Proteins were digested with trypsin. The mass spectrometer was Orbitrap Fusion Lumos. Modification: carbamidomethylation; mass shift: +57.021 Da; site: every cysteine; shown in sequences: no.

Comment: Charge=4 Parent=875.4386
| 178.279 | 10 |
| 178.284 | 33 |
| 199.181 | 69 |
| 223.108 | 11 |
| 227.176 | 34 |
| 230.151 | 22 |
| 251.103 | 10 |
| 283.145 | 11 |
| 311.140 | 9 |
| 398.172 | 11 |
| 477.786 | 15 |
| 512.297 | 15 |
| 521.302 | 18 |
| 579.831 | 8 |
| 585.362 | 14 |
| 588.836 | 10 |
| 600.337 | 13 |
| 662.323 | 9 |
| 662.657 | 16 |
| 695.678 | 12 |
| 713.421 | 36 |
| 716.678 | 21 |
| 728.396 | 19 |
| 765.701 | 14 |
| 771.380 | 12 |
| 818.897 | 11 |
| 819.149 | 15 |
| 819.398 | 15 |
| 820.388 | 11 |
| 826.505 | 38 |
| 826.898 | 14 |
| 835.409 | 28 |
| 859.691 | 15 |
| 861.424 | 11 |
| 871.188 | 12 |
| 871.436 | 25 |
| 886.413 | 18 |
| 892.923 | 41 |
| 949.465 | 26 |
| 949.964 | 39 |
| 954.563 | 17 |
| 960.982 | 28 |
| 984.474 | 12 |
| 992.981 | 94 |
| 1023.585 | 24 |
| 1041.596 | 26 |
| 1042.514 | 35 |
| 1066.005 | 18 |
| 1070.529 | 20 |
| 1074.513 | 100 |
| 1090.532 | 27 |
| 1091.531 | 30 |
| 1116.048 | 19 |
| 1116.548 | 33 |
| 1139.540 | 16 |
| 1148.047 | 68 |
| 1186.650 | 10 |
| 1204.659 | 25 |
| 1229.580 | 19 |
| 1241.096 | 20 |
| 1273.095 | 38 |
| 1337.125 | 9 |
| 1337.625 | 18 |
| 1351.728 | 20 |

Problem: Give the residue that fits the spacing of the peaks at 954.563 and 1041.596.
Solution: Peak-to-peak difference 87.033; matches serine (S), residue mass 87.032.

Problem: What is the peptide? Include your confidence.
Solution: {"LITKEQIQSYFYSLDQNHSIPNRM(+15.99)EQTAK": "99%"}

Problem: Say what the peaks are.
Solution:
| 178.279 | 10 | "unknown"
| 178.284 | 33 | "unknown"
| 199.181 | 69 | "a2"
| 223.108 | 11 | "int. SY-CO"
| 227.176 | 34 | "b2"
| 230.151 | 22 | "int. TK"
| 251.103 | 10 | "int. SY"
| 283.145 | 11 | "int. YF-CO"
| 311.140 | 9 | "int. YF"
| 398.172 | 11 | "int. SYF"
| 477.786 | 15 | "b8++"
| 512.297 | 15 | "b9-H2O++"
| 521.302 | 18 | "b9++"
| 579.831 | 8 | "unknown"
| 585.362 | 14 | "b5"
| 588.836 | 10 | "unknown"
| 600.337 | 13 | "unknown"
| 662.323 | 9 | "y17+++"
| 662.657 | 16 | "y17+++ isotope"
| 695.678 | 12 | "unknown"
| 713.421 | 36 | "b6"
| 716.678 | 21 | "y18+++"
| 728.396 | 19 | "unknown"
| 765.701 | 14 | "y19+++"
| 771.380 | 12 | "y13++"
| 818.897 | 11 | "y27++++"
| 819.149 | 15 | "y27++++ isotope"
| 819.398 | 15 | "y27++++ 2nd isotope"
| 820.388 | 11 | "unknown"
| 826.505 | 38 | "b7"
| 826.898 | 14 | "y14-NH3++"
| 835.409 | 28 | "y14++"
| 859.691 | 15 | "unknown"
| 861.424 | 11 | "y7-H2O"
| 871.188 | 12 | "precursor-NH3++++"
| 871.436 | 25 | "precursor-NH3++++ isotope"
| 886.413 | 18 | "unknown"
| 892.923 | 41 | "y15++"
| 949.465 | 26 | "y16++"
| 949.964 | 39 | "y16++ isotope"
| 954.563 | 17 | "b8"
| 960.982 | 28 | "y17-CH4SO++"
| 984.474 | 12 | "y17-NH3++"
| 992.981 | 94 | "y17++"
| 1023.585 | 24 | "b9-H2O"
| 1041.596 | 26 | "b9"
| 1042.514 | 35 | "y18-CH4SO++"
| 1066.005 | 18 | "y18-NH3++"
| 1070.529 | 20 | "unknown"
| 1074.513 | 100 | "y18++"
| 1090.532 | 27 | "y9"
| 1091.531 | 30 | "y27+++"
| 1116.048 | 19 | "y19-CH4SO++"
| 1116.548 | 33 | "y19-CH4SO++ isotope"
| 1139.540 | 16 | "unknown"
| 1148.047 | 68 | "y19++"
| 1186.650 | 10 | "b10-H2O"
| 1204.659 | 25 | "b10"
| 1229.580 | 19 | "y20++"
| 1241.096 | 20 | "y21-CH4SO++"
| 1273.095 | 38 | "y21++"
| 1337.125 | 9 | "y22++"
| 1337.625 | 18 | "y22++ isotope"
| 1351.728 | 20 | "b11"